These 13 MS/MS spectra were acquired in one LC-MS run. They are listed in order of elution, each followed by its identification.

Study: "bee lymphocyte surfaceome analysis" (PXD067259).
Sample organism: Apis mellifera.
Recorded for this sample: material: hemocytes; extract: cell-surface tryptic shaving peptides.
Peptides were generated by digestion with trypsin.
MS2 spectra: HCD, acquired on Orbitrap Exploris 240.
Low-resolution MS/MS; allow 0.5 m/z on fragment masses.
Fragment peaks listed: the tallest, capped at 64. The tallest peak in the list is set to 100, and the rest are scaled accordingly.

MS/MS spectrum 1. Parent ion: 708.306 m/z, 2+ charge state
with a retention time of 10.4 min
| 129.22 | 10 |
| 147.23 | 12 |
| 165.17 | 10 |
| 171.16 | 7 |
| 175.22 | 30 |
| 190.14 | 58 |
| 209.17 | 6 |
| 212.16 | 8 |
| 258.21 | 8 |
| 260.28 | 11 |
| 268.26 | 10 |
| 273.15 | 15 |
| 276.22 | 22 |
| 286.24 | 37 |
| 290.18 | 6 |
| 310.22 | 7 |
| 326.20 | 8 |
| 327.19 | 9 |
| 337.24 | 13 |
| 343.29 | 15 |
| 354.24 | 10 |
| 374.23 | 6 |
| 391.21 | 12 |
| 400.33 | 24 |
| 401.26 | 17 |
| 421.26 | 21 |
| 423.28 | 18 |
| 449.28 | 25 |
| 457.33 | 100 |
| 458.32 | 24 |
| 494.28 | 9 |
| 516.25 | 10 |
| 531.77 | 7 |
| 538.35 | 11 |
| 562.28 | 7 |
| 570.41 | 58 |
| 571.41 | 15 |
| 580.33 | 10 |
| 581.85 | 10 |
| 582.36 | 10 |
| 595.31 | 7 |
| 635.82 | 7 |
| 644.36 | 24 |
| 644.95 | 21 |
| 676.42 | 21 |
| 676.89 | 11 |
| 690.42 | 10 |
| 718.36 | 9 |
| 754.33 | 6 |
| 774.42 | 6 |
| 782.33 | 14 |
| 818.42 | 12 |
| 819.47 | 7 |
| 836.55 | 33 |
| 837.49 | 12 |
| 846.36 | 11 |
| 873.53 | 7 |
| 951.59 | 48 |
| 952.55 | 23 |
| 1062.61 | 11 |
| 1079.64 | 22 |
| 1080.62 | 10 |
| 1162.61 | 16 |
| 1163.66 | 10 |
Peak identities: y1 +R at 175.22; y3 +PA at 343.29; y4 +G at 400.33; y5 +G at 457.33; y6 +L at 570.41; y7^2+ +H at 354.24; y8 +E at 836.55; y9 +D at 951.59; y10 +Q at 1079.64; b1 +[Acetyl]-M[Oxidation] at 190.14; b2 +M[Oxidation] at 337.24; b4 +QD at 580.33; b6 +EH at 846.36; y3-NH3 at 326.20; y7-NH3 at 690.42; y10-NH3 at 1062.61; b4-H2O at 562.28; y5 13C at 458.32; y6 13C at 571.41; y8 13C at 837.49; y9 13C at 952.55; y10 13C at 1080.62
Top hit: [Acetyl]-M[Oxidation]M[Oxidation]QDEHLGGPAR - near certain
Bond coverage: 10 of 11
Stretches of unproven order: P10-A11

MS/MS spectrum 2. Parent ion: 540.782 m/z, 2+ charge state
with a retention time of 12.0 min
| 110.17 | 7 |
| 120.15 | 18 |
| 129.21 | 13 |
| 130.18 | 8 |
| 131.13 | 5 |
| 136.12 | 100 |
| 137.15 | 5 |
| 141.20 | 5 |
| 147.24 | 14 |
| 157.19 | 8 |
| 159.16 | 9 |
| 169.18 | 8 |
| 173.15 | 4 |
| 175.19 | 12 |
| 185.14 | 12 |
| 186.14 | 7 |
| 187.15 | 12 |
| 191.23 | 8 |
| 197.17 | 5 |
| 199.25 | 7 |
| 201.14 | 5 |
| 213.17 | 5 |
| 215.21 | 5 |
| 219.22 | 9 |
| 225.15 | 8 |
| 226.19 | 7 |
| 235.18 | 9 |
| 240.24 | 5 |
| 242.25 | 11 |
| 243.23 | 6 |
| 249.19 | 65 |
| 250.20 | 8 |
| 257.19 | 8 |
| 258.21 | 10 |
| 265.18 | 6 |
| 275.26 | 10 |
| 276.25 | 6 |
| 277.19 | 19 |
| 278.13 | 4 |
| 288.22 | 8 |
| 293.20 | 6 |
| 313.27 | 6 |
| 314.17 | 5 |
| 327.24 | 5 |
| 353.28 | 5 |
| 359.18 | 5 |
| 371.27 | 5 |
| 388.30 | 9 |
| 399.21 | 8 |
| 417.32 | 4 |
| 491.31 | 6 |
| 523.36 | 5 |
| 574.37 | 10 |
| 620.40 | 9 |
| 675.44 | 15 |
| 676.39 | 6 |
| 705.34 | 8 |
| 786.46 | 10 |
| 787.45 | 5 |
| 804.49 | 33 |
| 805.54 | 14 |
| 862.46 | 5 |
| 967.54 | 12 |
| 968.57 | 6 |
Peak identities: y1 +K at 147.24; y2 +Q at 275.26; y5 +GEL at 574.37; y6 +T at 675.44; y7 +E at 804.49; y8 +Y at 967.54; b2 +LY at 277.19; y1-H2O at 129.21; y2-H2O at 257.19; y2-NH3 at 258.21; y3-NH3 at 371.27; y7-H2O at 786.46; a2 at 249.19; y3 or b3-H2O at 388.30; immonium Y at 136.12; y6 13C at 676.39; y7 13C at 805.54; y8 13C at 968.57
Top hit: LYETGELQK - near certain
Bond coverage: 6 of 8
Stretches of unproven order: G5-L7

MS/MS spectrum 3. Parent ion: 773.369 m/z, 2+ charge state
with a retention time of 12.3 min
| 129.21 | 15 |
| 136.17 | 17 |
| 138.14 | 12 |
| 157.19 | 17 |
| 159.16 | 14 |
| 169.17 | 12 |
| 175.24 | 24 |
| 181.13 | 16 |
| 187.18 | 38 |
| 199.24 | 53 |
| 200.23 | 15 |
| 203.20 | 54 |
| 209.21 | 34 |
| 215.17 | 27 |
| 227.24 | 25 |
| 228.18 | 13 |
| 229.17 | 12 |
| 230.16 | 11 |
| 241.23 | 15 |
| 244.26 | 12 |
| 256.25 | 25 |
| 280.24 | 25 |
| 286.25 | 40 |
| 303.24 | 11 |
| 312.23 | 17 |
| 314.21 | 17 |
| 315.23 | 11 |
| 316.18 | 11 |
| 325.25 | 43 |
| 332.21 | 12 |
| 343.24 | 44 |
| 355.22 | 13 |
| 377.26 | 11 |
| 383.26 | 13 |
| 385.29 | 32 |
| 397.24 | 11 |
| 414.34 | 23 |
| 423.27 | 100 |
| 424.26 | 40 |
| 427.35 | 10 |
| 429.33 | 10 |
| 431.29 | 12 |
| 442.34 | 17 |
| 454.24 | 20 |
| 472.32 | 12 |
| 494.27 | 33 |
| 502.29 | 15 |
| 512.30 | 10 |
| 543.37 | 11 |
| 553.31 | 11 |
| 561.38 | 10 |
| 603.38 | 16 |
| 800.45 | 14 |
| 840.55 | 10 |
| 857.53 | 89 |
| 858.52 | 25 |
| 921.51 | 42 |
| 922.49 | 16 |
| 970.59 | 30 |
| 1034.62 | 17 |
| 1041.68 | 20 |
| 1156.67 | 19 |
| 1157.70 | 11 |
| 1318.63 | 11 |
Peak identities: y1 +R at 175.24; y2 +Q at 303.24; y3 +Q at 431.29; y4 +A at 502.29; y5 +T at 603.38; y8 +GNM[Oxidation] at 921.51; y9 +I at 1034.62; y10^2+ +A at 553.31; b2 +EP at 227.24; b5 +VDA at 512.30; y1-H2O at 157.19; y2-NH3 at 286.25; y3-NH3 at 414.34; b2-H2O at 209.21; b4-H2O at 423.27; b5-H2O at 494.27; a2 at 199.24; b4-H2O 13C at 424.26; y8 13C at 922.49
Top hit: EPVDAIGNM[Oxidation]TAQQR - near certain
Bond coverage: 9 of 13
Stretches of unproven order: E1-P2, V3-D4, G7-M9

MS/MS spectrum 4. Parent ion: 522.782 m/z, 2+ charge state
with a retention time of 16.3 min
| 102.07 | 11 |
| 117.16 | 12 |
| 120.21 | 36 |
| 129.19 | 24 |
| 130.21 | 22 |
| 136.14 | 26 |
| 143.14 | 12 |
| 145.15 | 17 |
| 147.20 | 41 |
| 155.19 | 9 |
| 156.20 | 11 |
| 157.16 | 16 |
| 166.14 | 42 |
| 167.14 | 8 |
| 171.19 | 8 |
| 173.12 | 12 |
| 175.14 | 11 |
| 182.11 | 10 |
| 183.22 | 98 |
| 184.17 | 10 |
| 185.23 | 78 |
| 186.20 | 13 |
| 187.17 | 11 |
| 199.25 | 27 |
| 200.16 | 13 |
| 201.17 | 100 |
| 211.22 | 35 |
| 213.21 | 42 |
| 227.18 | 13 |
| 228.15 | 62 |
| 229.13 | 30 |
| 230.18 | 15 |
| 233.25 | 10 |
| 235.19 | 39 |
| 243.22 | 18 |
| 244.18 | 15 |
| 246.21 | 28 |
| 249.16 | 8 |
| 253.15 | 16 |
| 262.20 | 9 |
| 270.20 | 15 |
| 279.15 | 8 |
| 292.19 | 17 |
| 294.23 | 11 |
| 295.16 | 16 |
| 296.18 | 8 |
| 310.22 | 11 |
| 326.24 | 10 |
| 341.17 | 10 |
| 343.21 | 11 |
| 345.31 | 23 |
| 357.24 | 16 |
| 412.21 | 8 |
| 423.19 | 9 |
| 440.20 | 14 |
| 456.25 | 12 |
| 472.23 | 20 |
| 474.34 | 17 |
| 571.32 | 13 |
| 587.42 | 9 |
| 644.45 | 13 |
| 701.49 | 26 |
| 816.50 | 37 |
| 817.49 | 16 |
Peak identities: y1 +K at 147.20; y2 +V at 246.21; y3 +V at 345.31; y4 +E at 474.34; y5 +L at 587.42; y5^2+ at 294.23; y6 +G at 644.45; y7 +G at 701.49; y8 +D at 816.50; b2 +EV at 229.13; b6 at 571.32; y1-H2O at 129.19; y2-H2O at 228.15; b2-H2O at 211.22; b3-H2O at 326.24; b5-H2O at 440.20; a1 at 102.07; a2 at 201.17; y8 13C at 817.49
Top hit: EVDGGLEVVK - near certain
Bond coverage: 8 of 9
Stretches of unproven order: E1-V2

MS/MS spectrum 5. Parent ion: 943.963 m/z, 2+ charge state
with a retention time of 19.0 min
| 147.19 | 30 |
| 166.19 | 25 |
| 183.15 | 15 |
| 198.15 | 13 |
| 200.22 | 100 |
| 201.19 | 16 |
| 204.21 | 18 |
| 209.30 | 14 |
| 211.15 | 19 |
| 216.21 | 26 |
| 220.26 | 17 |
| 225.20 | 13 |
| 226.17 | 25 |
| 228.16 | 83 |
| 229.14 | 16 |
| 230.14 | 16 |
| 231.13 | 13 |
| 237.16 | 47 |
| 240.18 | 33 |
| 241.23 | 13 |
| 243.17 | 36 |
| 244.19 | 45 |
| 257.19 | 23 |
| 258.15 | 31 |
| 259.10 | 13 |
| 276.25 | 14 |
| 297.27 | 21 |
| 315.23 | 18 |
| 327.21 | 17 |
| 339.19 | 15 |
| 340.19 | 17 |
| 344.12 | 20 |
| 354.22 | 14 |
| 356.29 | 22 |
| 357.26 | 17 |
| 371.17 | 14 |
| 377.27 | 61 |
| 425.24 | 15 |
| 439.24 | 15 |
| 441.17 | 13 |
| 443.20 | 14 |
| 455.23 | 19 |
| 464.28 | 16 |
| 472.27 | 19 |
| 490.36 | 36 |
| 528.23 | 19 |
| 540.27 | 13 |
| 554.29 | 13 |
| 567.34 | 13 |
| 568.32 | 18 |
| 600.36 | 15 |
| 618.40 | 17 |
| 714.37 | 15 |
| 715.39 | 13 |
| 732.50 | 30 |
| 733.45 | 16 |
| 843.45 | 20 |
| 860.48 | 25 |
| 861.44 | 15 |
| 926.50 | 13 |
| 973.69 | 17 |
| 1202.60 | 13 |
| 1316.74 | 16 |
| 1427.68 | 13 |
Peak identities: y1 +K at 147.19; y2 +E at 276.25; y3 +T at 377.27; y4 +L at 490.36; y5 +Q at 618.40; y6 +N at 732.50; y7 +Q at 860.48; y8 +I at 973.69; y10 +ND at 1202.60; y11 +N at 1316.74; b2 +NL at 228.16; b3 +S at 315.23; b4 +Q at 443.20; y5-H2O at 600.36; y7-NH3 at 843.45; b2-NH3 at 211.15; b3-H2O at 297.27; b4-H2O at 425.24; b5-NH3 at 554.29; a2 at 200.22; y6 13C at 733.45; y7 13C at 861.44
Top hit: NLSQQNNDIQNQLTEK - near certain
Bond coverage: 13 of 15
Stretches of unproven order: N1-L2, N7-D8

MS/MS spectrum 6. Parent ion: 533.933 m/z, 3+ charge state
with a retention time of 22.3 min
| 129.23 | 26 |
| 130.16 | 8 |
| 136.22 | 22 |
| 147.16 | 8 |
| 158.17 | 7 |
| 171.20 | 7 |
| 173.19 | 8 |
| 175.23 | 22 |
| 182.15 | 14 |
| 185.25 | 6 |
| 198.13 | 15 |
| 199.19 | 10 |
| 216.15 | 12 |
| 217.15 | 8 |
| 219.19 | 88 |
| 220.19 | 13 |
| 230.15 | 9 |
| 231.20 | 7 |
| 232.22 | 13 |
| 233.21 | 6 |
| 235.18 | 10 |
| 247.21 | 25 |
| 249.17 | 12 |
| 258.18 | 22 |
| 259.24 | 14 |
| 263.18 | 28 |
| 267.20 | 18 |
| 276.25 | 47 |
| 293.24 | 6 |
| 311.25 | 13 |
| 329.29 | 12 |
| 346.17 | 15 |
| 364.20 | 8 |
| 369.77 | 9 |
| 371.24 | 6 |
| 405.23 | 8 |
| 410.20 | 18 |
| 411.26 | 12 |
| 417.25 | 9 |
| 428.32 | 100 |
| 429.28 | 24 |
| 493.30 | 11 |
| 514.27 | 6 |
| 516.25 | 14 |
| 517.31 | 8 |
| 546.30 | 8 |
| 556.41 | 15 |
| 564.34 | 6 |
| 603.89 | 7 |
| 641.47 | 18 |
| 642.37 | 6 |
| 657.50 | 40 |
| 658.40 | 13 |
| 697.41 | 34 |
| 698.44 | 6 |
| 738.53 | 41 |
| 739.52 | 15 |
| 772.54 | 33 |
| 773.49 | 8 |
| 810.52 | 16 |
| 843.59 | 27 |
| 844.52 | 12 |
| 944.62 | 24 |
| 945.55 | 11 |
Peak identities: y1 +R at 175.23; y2 +G at 232.22; y4 +PV at 428.32; y5 +K at 556.41; y6 +T at 657.50; y7 +D at 772.54; y8 +A at 843.59; y9 +T at 944.62; y10^2+ +M[Oxidation] at 546.30; y11^2+ +D at 603.89; b2 +VF at 247.21; y1-NH3 at 158.17; a2 at 219.19; y4 13C at 429.28; y6 13C at 658.40; y7 13C at 773.49; y8 13C at 844.52; y9 13C at 945.55
Top hit: VFFDM[Oxidation]TADTKPVGR - near certain
Bond coverage: 11 of 13
Stretches of unproven order: V1-F2, P11-V12

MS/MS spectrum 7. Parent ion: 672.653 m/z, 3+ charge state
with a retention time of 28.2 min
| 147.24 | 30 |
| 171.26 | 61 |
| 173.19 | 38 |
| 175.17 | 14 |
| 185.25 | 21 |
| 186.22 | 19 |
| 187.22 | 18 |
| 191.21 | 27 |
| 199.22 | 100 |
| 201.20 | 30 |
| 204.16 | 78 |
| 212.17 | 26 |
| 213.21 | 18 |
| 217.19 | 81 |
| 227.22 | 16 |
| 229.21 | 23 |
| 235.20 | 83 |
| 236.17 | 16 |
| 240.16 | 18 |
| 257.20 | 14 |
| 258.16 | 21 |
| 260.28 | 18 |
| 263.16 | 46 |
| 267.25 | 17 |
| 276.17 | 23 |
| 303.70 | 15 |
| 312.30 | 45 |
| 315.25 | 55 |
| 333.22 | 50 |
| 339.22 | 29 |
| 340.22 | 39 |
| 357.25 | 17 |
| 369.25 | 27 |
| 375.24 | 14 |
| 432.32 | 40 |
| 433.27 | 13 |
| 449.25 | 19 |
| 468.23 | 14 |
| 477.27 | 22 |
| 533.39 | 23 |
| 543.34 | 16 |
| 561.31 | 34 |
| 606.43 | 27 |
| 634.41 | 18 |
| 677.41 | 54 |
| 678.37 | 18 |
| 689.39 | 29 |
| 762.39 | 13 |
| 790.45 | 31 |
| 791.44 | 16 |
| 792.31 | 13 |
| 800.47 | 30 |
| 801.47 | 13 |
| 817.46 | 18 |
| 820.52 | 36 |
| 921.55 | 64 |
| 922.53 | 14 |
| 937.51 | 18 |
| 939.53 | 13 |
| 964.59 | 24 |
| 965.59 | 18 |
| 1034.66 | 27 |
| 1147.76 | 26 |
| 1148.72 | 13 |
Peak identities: y1 +K at 147.24; y2 +G at 204.16; y3 +E at 333.22; y4 +V at 432.32; y5 +E at 561.31; y6 +Q at 689.39; y7 +Q at 817.46; y8 +F at 964.59; b2 +FD at 263.16; b8 at 939.53; y3-H2O at 315.25; y5-H2O at 543.34; y7-NH3 at 800.47; a2 at 235.20; y4 13C at 433.27; y7-NH3 13C at 801.47; y8 13C at 965.59
Top hit: FDPNQHEALFQQEVEGK - near certain
Bond coverage: 10 of 16
Stretches of unproven order: F1-D2, P3-A8

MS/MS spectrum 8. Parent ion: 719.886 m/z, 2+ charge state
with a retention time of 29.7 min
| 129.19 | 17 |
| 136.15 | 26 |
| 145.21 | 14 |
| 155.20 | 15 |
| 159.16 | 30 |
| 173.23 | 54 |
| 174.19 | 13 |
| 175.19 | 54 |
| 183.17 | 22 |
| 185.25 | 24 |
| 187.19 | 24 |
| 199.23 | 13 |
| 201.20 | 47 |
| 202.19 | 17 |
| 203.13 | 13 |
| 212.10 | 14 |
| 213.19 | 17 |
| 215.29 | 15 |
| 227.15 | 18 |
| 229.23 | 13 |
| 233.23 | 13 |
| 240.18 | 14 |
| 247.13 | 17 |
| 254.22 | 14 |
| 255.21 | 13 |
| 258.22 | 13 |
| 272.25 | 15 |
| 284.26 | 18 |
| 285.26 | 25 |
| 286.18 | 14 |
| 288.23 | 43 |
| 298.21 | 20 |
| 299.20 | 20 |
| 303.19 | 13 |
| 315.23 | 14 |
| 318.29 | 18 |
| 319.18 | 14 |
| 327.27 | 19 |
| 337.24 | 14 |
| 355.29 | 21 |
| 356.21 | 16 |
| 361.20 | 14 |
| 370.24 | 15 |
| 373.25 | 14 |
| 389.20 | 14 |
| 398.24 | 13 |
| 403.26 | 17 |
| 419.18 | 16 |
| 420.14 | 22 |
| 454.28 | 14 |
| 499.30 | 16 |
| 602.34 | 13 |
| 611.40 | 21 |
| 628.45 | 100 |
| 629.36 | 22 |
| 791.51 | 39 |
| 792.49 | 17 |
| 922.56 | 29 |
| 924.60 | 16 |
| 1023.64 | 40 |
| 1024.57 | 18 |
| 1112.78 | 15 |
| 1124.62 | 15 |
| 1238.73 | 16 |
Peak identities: y1 +R at 175.19; y2 +I at 288.23; y3 +D at 403.26; y5 +AH at 611.40; y8 +EAI at 924.60; y9 +V at 1023.64; y10 +T at 1124.62; b2 +SV at 187.19; b3 +Q at 315.23; b3-NH3 at 298.21; b4-H2O at 398.24; a2 at 159.16; y9 13C at 1024.57
Top hit: SVQTVEAIAHDIR - near certain
Bond coverage: 8 of 12
Stretches of unproven order: S1-V2, E6-I8, A9-H10

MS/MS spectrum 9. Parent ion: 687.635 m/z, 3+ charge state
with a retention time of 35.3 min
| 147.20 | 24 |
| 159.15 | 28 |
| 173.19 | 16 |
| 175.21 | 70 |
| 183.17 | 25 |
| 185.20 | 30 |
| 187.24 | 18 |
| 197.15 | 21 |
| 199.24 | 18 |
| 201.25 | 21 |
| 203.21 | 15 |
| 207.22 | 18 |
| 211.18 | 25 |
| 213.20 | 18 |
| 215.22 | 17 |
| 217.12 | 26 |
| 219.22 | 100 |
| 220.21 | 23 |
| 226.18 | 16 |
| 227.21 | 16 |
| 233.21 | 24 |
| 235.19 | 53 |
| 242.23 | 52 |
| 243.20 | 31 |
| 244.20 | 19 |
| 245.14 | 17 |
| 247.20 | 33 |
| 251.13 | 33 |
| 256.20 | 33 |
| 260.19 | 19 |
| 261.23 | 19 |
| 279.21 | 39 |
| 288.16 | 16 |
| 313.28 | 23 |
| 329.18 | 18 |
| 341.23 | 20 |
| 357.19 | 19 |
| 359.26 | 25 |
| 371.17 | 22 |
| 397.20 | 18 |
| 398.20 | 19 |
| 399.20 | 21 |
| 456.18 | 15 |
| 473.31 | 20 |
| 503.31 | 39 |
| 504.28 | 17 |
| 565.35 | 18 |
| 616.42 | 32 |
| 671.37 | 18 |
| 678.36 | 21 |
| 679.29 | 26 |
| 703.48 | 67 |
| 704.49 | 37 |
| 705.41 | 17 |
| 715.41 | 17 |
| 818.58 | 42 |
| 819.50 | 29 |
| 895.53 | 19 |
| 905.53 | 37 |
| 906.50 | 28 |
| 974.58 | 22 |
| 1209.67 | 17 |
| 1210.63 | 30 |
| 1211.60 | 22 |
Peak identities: y1 +R at 175.21; y5 at 678.36; y6^2+ +D at 397.20; y9 +WET at 1209.67; b2 +FV at 247.20; b6 at 715.41; a2 at 219.22; immonium W at 159.15
Top hit: FVEQNPHWETDWMADR - very likely
Bond coverage: 6 of 15
Stretches of unproven order: F1-V2, E3-P6, W8-T10, W12-D15

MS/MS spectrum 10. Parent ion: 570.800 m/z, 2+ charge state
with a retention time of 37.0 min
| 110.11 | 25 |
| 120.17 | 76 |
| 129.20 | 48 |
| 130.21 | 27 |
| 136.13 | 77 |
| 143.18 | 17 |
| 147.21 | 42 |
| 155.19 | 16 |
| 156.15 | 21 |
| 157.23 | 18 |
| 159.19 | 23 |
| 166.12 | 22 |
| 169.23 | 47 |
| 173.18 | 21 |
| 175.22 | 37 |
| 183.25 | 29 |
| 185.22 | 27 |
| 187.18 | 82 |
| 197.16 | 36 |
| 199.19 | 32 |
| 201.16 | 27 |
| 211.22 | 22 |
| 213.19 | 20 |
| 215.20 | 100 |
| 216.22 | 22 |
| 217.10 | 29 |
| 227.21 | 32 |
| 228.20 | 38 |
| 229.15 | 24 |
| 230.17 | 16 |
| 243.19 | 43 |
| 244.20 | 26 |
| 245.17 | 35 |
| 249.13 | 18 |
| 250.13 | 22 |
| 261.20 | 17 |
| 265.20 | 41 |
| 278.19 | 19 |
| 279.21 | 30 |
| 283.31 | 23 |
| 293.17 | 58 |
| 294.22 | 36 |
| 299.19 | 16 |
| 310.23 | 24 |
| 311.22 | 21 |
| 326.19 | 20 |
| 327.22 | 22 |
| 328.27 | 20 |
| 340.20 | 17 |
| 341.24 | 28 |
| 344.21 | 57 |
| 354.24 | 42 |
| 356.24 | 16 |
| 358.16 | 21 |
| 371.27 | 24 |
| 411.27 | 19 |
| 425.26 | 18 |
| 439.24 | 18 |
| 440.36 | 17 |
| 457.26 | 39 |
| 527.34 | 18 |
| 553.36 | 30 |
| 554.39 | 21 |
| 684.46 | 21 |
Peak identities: y1 +K at 147.21; y5 at 684.46; b2 +VD at 215.20; b3 +E at 344.21; y1-H2O at 129.20; b2-H2O at 197.16; b3-H2O at 326.19; a2 at 187.18; b4-H2O or y3-H2O at 439.24; y3 or b4 at 457.26; immonium F at 120.17; immonium Y at 136.13
Top hit: VDELINYFK - near certain
Bond coverage: 4 of 8
Stretches of unproven order: V1-D2, I5-F8

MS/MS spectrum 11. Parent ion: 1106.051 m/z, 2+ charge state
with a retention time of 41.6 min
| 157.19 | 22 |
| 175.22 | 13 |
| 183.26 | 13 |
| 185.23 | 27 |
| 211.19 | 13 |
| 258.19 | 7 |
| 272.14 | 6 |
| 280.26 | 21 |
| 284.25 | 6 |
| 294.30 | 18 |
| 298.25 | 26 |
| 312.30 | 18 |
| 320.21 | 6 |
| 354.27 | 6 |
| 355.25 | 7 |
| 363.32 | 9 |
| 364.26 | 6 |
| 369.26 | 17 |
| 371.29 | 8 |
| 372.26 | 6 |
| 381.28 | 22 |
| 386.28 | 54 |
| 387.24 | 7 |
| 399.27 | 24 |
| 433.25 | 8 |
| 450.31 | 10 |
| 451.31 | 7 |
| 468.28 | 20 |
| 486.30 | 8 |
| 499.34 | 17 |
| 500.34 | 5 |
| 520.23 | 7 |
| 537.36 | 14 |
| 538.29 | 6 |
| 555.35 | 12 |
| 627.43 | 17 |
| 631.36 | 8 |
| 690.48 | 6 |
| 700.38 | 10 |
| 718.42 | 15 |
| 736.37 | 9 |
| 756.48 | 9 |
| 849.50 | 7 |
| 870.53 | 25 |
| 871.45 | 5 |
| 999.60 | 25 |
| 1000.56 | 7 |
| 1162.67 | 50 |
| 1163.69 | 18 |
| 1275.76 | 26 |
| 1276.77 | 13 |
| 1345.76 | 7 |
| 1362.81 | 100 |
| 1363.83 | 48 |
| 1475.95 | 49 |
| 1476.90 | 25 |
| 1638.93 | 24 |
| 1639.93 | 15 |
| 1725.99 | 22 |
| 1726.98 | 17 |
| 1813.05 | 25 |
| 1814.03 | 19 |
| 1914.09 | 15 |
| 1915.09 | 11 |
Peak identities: y1 +R at 175.22; y3 +PN at 386.28; y4 +L at 499.34; y5 +Q at 627.43; y6 +E at 756.48; y7 +N at 870.53; y8 +E at 999.60; y9 +Y at 1162.67; y10 +L at 1275.76; y11 +S at 1362.81; y12 +I at 1475.95; y13 +Y at 1638.93; y14 +S at 1725.99; y15 +S at 1813.05; y16 +T at 1914.09; b2 +SP at 185.23; b3 +L at 298.25; b4 +T at 399.27; b5 +S at 486.30; b7 +SY at 736.37; b8 +I at 849.50; y2-NH3 at 272.14; y3-NH3 at 369.26; y11-NH3 at 1345.76; b3-H2O at 280.26; b4-H2O at 381.28; b5-H2O at 468.28; b6-H2O at 555.35; b7-H2O at 718.42; a4 at 371.29; a2 or y1-H2O at 157.19; y3 13C at 387.24; y4 13C at 500.34; y7 13C at 871.45; y8 13C at 1000.56; y9 13C at 1163.69; y10 13C at 1276.77; y11 13C at 1363.83; y12 13C at 1476.90; y13 13C at 1639.93; y14 13C at 1726.98; y15 13C at 1814.03; y16 13C at 1915.09
Top hit: SPLTSSYISLYENEQLPNR - near certain
Bond coverage: 16 of 18
Stretches of unproven order: S1-P2, P17-N18

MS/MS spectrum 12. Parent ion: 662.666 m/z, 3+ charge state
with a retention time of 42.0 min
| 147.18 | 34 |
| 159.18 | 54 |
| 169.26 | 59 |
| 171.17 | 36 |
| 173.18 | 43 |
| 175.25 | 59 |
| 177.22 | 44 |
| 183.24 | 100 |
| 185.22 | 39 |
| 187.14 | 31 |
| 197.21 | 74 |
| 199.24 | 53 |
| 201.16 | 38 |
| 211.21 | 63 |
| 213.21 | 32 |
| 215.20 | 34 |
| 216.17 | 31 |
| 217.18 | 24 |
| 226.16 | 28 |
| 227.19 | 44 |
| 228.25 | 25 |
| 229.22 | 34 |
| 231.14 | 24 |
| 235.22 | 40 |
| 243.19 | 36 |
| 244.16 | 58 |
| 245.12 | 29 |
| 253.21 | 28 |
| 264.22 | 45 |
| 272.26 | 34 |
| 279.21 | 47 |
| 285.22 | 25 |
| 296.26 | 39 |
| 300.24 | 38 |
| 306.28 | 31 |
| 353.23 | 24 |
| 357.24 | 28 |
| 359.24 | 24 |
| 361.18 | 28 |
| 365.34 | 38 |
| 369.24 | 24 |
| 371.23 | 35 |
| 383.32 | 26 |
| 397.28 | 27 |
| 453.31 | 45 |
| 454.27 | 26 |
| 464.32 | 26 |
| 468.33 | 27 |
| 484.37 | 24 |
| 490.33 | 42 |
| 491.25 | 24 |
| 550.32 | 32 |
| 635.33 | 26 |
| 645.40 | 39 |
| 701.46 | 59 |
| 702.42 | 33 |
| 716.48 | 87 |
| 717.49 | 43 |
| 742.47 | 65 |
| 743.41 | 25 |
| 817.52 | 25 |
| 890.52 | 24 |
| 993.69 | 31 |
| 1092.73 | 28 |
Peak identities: y1 +R at 175.25; y2 +M at 306.28; y4 +LA at 490.33; y6 +PE at 716.48; y7 +T at 817.52; b2 +DG at 173.18; b3 +V at 272.26; b4 +P at 369.24; b5 +V at 468.33; a3 at 244.16; y6 13C at 717.49
Top hit: DGVPVVSVADETTPELAMR - near certain
Bond coverage: 9 of 18
Stretches of unproven order: D1-G2, V6-T12, P14-E15, L16-A17

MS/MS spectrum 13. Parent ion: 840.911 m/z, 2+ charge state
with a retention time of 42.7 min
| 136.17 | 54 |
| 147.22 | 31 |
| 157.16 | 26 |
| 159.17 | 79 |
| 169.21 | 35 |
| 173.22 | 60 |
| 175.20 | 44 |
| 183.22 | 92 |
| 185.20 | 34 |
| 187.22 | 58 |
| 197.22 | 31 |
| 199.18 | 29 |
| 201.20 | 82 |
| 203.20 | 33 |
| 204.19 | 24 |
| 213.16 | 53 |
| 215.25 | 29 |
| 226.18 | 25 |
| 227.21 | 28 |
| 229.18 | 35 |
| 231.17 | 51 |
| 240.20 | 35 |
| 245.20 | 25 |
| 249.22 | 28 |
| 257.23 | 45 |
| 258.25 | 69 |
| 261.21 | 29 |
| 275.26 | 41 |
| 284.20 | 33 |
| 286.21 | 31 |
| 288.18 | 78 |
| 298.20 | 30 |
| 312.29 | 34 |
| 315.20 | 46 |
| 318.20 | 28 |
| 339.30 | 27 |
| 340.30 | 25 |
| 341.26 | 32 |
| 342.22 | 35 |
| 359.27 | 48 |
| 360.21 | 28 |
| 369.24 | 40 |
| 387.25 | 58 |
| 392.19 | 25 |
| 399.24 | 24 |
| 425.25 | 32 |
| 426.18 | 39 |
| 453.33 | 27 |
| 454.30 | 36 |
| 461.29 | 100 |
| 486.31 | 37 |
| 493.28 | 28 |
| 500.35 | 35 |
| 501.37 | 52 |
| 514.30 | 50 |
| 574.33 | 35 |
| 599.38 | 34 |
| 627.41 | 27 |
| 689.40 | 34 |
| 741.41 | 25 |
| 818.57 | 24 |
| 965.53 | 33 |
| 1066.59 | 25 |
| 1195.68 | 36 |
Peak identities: y1 +K at 147.22; y2 +Q at 275.26; y3 +W at 461.29; y4 +I at 574.33; y5 +D at 689.40; y6 +E at 818.57; y7 +F at 965.53; y8 +T at 1066.59; y9 +E at 1195.68; b2 +VT at 201.20; b4 +EG at 387.25; b5 +V at 486.31; y2-H2O at 257.23; b2-H2O at 183.22; b4-H2O at 369.24; a2 at 173.22; a4 at 359.27; immonium W at 159.17
Top hit: VTEGVETFEDIWQK - near certain
Bond coverage: 11 of 13
Stretches of unproven order: V1-T2, E3-G4